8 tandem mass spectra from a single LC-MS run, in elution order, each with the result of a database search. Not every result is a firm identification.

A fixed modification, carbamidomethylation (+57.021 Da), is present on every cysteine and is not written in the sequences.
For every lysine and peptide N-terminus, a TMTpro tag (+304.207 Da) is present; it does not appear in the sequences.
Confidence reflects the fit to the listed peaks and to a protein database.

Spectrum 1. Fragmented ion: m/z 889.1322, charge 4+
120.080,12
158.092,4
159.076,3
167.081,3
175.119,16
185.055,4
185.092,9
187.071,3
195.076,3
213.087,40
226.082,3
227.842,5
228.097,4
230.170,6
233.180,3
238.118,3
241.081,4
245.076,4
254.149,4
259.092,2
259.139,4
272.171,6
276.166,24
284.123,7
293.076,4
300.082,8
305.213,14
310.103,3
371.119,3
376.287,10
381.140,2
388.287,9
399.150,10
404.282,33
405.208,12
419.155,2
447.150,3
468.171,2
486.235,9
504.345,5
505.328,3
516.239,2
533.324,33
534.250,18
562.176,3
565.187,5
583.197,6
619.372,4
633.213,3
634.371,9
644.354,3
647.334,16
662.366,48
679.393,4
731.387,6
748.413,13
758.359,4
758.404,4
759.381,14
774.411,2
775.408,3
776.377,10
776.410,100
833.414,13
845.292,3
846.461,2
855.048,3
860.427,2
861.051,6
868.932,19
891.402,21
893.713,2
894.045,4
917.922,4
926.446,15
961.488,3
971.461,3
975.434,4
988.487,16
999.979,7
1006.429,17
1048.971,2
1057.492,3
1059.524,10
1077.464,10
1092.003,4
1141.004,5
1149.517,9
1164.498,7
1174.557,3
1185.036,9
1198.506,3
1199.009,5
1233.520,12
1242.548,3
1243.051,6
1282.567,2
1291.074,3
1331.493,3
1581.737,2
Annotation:
  175.12 y(1) +R
  276.17 y(2) +T
  405.21 y(3) +E
  534.25 y(4) +E
  647.33 y(5) +I
  776.38 y(6) +E
  891.40 y(7) +D
  1006.43 y(8) +D
  1077.46 y(9) +A
  1164.50 y(10) +S
  1331.49 y(11) +S(ph)
  917.92 y(13)++ +AK
  975.43 y(14)++ +D
  1048.97 y(15)++ +F
  404.28 b(1) +V
  533.32 b(2) +E
  662.37 b(3) +E
  776.41 b(4) +N
  988.49 b(6) +PD
  1059.52 b(7) +A
  1174.56 b(8) +D
  158.09 y(1)-NH3
  259.14 y(2)-NH3
  516.24 y(4)-H2O
  758.36 y(6)-H2O
  1233.52 y(11)-H3PO4
  833.41 y(12)-H3PO4++
  868.93 y(13)-H3PO4++
  926.45 y(14)-H3PO4++
  999.98 y(15)-H3PO4++
  1057.49 y(16)-H3PO4++
  1198.51 y(18)-H3PO4++
  644.35 b(3)-H2O
  758.40 b(4)-H2O
  759.38 b(4)-NH3
  971.46 b(6)-NH3
  1282.57 b(18)-H3PO4++
  376.29 a(1)
  505.33 a(2)
  634.37 a(3)
  748.41 a(4)
  159.08 int SA
  185.09 int PD-CO
  187.07 int DA
  213.09 int PD
  241.08 int EE-H2O
  245.08 int DE
  259.09 int EE
  284.12 int PDA
  399.15 int PDAD
  504.35 int AK
  619.37 int DAK
  120.08 imm. F
  305.21 whole tag
  1199.01 y(18)-H3PO4++ isotope
Peptide: VEENPDADS(ph)DFDAKS(ph)SADDEIEETR with an M+1 precursor (0.95)
Share of listed intensity explained: 78%; From protein: Nuclear speckle splicing regulatory protein 1 (NSRP1, Q9H0G5); Neutral mass: 3552.500 Da (M+1 peak)

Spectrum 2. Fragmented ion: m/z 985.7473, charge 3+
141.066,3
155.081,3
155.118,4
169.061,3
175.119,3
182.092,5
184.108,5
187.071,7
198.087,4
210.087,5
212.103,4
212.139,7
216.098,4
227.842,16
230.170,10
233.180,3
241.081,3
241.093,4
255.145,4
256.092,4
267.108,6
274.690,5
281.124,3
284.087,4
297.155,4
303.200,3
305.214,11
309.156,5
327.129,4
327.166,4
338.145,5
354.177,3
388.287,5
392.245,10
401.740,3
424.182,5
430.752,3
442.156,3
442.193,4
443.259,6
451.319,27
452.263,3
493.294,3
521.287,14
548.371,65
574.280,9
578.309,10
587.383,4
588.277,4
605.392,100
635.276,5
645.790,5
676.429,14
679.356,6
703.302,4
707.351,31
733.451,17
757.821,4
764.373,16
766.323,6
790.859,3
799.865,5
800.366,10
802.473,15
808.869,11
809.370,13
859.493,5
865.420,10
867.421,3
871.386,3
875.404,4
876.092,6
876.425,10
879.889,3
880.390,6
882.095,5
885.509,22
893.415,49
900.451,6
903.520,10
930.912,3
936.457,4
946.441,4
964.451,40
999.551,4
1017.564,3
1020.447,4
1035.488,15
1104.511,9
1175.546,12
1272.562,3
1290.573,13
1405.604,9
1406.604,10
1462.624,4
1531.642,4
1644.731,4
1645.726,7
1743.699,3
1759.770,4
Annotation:
  451.32 y(1) +K
  548.37 y(2) +P
  274.69 y(2)++
  605.39 y(3) +G
  303.20 y(3)++
  676.43 y(4) +A
  733.45 y(5) +G
  900.45 y(6) +S(ph)
  392.25 b(1) +S
  521.29 b(2) +E
  578.31 b(3) +G
  707.35 b(4) +E
  764.37 b(5) +G
  893.42 b(6) +E
  964.45 b(7) +A
  1035.49 b(8) +A
  587.38 y(3)-H2O
  802.47 y(6)-H3PO4
  401.74 y(6)-H3PO4++
  903.52 y(7)-H3PO4
  452.26 y(7)-H3PO4++
  1017.56 y(8)-H3PO4
  875.40 b(6)-H2O
  946.44 b(7)-H2O
  1104.51 b(9)-H3PO4
  1175.55 b(10)-H3PO4
  1290.57 b(11)-H3PO4
  1405.60 b(12)-H3PO4
  1462.62 b(13)-H3PO4
  493.29 a(2)
  679.36 a(4)
  865.42 a(6)
  936.46 a(7)
  155.08 int GP
  169.06 int EG-H2O
  187.07 int EG
  198.09 int NT-H2O
  216.10 int NT
  305.21 whole tag
  1406.60 b(12)-H3PO4 isotope
Peptide: SEGEGEAAS(ph)ADDGS(ph)LNTS(ph)GAGPK (0.98)
Share of listed intensity explained: 64%; From protein: BRISC and BRCA1-A complex member 1 (BABAM1, Q9NWV8); Neutral mass: 2954.220 Da

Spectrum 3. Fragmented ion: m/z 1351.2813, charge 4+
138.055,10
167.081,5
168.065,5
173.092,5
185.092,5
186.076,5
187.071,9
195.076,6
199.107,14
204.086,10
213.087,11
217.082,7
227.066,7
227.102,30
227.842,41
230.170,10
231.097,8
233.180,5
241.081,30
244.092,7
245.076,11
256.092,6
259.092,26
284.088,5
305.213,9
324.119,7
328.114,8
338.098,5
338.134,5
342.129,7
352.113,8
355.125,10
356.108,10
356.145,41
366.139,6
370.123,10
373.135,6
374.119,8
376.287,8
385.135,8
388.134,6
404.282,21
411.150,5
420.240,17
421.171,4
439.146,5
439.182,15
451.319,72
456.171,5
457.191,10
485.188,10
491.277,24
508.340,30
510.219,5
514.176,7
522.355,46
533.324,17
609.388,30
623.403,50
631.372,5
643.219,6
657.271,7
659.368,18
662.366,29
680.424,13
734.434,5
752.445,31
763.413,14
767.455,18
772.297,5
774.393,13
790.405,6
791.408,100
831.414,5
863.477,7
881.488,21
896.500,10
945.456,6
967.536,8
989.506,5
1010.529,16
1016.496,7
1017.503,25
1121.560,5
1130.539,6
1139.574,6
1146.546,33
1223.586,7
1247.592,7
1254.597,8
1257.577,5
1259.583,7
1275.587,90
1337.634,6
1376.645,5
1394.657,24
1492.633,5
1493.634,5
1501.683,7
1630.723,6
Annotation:
  451.32 y(1) +K
  522.36 y(2) +A
  623.40 y(3) +T
  752.45 y(4) +E
  881.49 y(5) +E
  1010.53 y(6) +E
  1139.57 y(7) +E
  1254.60 y(8) +D
  1492.63 y(10) +GT(ph)
  404.28 b(1) +V
  533.32 b(2) +E
  662.37 b(3) +E
  791.41 b(4) +E
  1017.50 b(6) +PE
  1146.55 b(7) +E
  1275.59 b(8) +E
  1501.68 b(10) +PE
  1630.72 b(11) +E
  734.43 y(4)-H2O
  863.48 y(5)-H2O
  1121.56 y(7)-H2O
  1337.63 y(9)-H3PO4
  1394.66 y(10)-H3PO4
  1257.58 b(8)-H2O
  376.29 a(1)
  763.41 a(4)
  989.51 a(6)
  1247.59 a(8)
  173.09 int TA
  199.11 int EP-CO
  213.09 int ET-H2O
  217.08 int DT
  227.07 int ED-H2O
  227.10 int EP
  231.10 int ET
  241.08 int EE-H2O
  244.09 int QD
  245.08 int ED
  259.09 int EE
  338.13 int EEP-H2O
  355.13 int EQD-H2O
  356.11 int EDE-H2O
  356.15 int EEP
  370.12 int EEE-H2O
  373.14 int EQD
  374.12 int EDE
  388.13 int EEE
  457.19 int PEET
  485.19 int EEEP
  657.27 int PEETAE
  305.21 whole tag
  1493.63 y(10) isotope
Peptide: VEEEPEEEPEETAEDT(ph)TEDTEQDEDEEM(ox)DVGT(ph)DEEEETAK with an M+1 precursor (0.20); VEEEPEEEPEETAEDTT(ph)EDTEQDEDEEM(ox)DVGT(ph)DEEEETAK with an M+1 precursor (0.20); VEEEPEEEPEETAEDTTEDT(ph)EQDEDEEM(ox)DVGT(ph)DEEEETAK with an M+1 precursor (0.20); VEEEPEEEPEET(ph)AEDTTEDTEQDEDEEM(ox)DVGT(ph)DEEEETAK with an M+1 precursor (0.20); anything else (0.20)
From protein: Endoplasmin (HSP90B1, P14625); Neutral mass: 5401.096 Da (M+1 peak)

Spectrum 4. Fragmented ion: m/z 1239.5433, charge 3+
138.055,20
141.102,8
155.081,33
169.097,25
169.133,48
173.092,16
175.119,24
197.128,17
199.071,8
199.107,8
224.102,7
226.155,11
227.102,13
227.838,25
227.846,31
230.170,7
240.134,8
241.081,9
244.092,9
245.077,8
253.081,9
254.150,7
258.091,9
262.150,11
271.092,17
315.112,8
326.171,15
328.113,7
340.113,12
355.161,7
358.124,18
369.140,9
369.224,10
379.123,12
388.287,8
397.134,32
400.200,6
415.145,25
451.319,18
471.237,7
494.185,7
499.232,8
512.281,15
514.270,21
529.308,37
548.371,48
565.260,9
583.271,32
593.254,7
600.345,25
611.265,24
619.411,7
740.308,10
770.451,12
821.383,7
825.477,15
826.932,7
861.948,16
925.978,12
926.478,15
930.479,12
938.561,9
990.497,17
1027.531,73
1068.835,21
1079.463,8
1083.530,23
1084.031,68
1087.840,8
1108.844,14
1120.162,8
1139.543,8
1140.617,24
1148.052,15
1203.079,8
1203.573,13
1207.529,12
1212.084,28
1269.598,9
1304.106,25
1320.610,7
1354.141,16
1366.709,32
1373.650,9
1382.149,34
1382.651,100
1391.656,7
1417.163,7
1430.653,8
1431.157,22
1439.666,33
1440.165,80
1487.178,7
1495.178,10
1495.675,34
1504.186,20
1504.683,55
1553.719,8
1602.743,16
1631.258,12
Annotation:
  451.32 y(1) +K
  548.37 y(2) +P
  825.48 y(4) +YN
  938.56 y(5) +I
  821.38 b(4)
  1079.46 b(6) +EE
  1207.53 b(7) +Q
  1320.61 b(8) +I
Peptide: EEEEEEQISES(ph)ESEDEEN(deam)EIIYNPK (0.60); anything else (0.40)
Neutral mass: 3715.608 Da

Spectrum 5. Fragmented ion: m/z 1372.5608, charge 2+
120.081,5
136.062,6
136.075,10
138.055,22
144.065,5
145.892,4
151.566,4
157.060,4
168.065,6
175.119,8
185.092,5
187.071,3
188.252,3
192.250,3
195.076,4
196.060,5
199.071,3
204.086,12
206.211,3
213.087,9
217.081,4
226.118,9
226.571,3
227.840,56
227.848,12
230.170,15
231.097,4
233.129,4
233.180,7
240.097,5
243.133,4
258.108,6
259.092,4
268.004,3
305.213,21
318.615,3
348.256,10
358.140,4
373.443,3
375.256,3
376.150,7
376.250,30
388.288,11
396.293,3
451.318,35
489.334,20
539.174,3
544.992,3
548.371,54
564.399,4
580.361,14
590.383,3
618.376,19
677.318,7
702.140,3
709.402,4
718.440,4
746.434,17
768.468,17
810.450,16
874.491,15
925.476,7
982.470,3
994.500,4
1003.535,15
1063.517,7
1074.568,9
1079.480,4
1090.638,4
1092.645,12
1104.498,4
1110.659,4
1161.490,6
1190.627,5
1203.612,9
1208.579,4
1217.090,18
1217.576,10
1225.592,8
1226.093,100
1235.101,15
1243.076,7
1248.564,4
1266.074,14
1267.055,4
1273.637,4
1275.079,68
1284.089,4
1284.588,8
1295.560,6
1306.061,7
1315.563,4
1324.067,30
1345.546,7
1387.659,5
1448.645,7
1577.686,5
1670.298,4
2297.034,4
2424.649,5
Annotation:
  451.32 y(1) +K
  580.36 y(2) +E
  709.40 y(3) +E
  810.45 y(4) +T
  925.48 y(5) +D
  376.25 b(1) +A
  489.33 b(2) +L
  618.38 b(3) +E
  746.43 b(4) +Q
  874.49 b(5) +Q
  1003.54 b(6) +E
  1074.57 b(7) +A
  1203.61 b(8) +E
  994.50 y(6)-H3PO4
  1161.49 y(7)-H3PO4
  1387.66 b(10)-H3PO4
  348.26 a(1)
  590.38 a(3)
  718.44 a(4)
  305.21 whole tag
Peptide: ALEQQEAES(ph)DS(ph)S(ph)DTEEK (0.98)
Share of listed intensity explained: 26%; From protein: Protein MAK16 homolog (MAK16, Q9BXY0); Neutral mass: 2743.107 Da

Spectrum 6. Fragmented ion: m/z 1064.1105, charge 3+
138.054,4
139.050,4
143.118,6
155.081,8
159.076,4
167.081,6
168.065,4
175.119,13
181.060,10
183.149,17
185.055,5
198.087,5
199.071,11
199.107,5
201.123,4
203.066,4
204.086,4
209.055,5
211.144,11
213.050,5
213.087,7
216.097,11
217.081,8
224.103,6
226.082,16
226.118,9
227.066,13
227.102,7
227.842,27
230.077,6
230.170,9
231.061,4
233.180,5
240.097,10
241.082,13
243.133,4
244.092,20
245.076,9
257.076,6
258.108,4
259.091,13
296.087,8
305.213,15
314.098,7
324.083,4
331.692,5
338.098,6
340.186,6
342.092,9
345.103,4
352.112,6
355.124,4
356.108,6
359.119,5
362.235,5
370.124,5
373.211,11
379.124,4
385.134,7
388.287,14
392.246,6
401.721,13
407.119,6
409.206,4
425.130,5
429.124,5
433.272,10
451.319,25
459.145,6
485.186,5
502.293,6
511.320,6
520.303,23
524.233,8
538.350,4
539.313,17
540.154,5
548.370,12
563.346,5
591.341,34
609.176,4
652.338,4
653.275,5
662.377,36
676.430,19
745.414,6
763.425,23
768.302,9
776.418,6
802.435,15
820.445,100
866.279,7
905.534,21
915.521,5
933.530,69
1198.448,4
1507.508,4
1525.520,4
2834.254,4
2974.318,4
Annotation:
  362.24 b(1) +G
  433.27 b(2) +A
  520.30 b(3) +S
  591.34 b(4) +A
  662.38 b(5) +A
  763.43 b(6) +T
  820.45 b(7) +G
  933.53 b(8) +I
  244.09 y(2)-H2O
  245.08 y(2)-NH3
  359.12 y(3)-NH3
  502.29 b(3)-H2O
  745.41 b(6)-H2O
  802.44 b(7)-H2O
  915.52 b(8)-H2O
  563.35 a(4)
  905.53 a(8)
  340.19 int PLE
  345.10 int DND
  459.15 int NDND
  305.21 whole tag
Peptide: GASAATGIPLESDEDS(ph)NDNDNDIENEN (0.50); GASAATGIPLES(ph)DEDSNDNDNDIENEN (0.40)
From protein: Ubiquitin carboxyl-terminal hydrolase 15 (USP15, Q9Y4E8); Neutral mass: 3189.310 Da

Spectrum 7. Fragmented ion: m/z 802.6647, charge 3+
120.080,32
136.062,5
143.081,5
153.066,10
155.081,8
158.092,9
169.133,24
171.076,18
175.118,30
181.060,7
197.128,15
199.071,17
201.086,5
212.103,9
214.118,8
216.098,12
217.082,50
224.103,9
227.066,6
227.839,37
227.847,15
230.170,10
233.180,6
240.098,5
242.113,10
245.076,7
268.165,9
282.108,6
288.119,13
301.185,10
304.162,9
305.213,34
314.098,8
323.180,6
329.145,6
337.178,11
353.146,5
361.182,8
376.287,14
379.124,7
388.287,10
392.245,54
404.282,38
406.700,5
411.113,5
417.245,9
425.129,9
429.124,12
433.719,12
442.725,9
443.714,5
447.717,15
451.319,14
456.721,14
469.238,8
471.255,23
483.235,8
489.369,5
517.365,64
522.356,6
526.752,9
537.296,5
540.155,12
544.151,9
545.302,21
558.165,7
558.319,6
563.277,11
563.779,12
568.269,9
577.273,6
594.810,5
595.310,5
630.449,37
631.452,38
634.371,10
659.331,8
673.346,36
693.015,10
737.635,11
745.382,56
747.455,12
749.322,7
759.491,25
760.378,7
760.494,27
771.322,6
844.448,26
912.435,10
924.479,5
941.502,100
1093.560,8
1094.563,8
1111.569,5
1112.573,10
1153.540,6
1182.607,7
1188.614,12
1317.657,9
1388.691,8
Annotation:
  175.12 y(1) +R
  304.16 y(2) +E
  417.25 y(3) +I
  545.30 y(4) +Q
  745.38 y(6) +AE
  844.45 y(7) +V
  941.50 y(8) +P
  471.26 y(8)++
  392.25 b(1) +S
  771.32 b(4) +PS(ph)D
  158.09 y(1)-NH3
  924.48 y(8)-NH3
  1111.57 y(10)-H3PO4
  1182.61 y(11)-H3PO4
  558.32 b(3)-H3PO4
  673.35 b(4)-H3PO4
  760.38 b(5)-H3PO4
  268.17 int PVA
  329.15 int AEQ
  305.21 whole tag
Peptide: SPS(ph)DSS(ph)TAST(ph)PVAEQIER (0.30); SPS(ph)DSST(ph)AST(ph)PVAEQIER (0.25); SPS(ph)DSS(ph)TAS(ph)TPVAEQIER (0.20); SPS(ph)DSST(ph)AS(ph)TPVAEQIER (0.15)
From protein: Drebrin (DBN1, Q16643); Neutral mass: 2404.972 Da

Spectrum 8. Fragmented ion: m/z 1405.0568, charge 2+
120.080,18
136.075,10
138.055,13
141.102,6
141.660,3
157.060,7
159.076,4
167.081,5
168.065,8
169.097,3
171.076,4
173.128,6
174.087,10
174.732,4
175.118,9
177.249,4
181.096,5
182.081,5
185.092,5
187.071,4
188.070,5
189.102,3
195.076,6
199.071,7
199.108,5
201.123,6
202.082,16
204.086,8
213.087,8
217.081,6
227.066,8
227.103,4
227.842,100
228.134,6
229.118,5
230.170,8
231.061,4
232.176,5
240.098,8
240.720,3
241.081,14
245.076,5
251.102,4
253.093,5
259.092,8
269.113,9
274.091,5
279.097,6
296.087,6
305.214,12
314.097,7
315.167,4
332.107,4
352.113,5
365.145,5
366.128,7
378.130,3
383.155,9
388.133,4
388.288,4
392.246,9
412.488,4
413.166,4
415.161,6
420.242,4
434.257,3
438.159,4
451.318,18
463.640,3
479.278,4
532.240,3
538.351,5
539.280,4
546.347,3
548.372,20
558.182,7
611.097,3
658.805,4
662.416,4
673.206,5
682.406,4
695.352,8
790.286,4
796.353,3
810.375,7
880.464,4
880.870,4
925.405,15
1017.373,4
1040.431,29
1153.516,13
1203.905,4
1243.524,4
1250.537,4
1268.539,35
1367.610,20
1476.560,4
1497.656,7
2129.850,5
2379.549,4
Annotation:
  182.08 y(1) +Y
  269.11 y(2) +S
  383.16 y(3) +N
  392.25 b(1) +S
  479.28 b(2) +S
  695.35 b(4) +SE
  810.38 b(5) +D
  925.41 b(6) +D
  1040.43 b(7) +D
  1153.52 b(8) +L
  1268.54 b(9) +D
  1367.61 b(10) +V
  251.10 y(2)-H2O
  365.15 y(3)-H2O
  366.13 y(3)-NH3
  1250.54 b(9)-H2O
  314.10 int SED-H2O
  315.17 int SIN
  332.11 int SED
  378.13 int DFD
  120.08 imm. F
  136.08 imm. Y
  305.21 whole tag
Peptide: SSSEDDDLDVES(ph)DFDDASINSY (0.75); SSSEDDDLDVESDFDDAS(ph)INSY (0.25)
From protein: Chromodomain-helicase-DNA-binding protein 4 (CHD4, Q14839); Neutral mass: 2808.099 Da

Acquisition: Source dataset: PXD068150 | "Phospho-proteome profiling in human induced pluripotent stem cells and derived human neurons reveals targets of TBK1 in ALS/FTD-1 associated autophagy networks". The origin of the sample is Homo sapiens. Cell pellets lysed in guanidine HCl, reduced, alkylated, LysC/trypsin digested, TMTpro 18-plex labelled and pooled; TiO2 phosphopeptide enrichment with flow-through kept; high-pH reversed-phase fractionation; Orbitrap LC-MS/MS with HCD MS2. Sample conditions: method: TMTpro 18-plex, Orbitrap HCD MS2. Proteins were cut into peptides with trypsin. The method of fragmentation was HCD.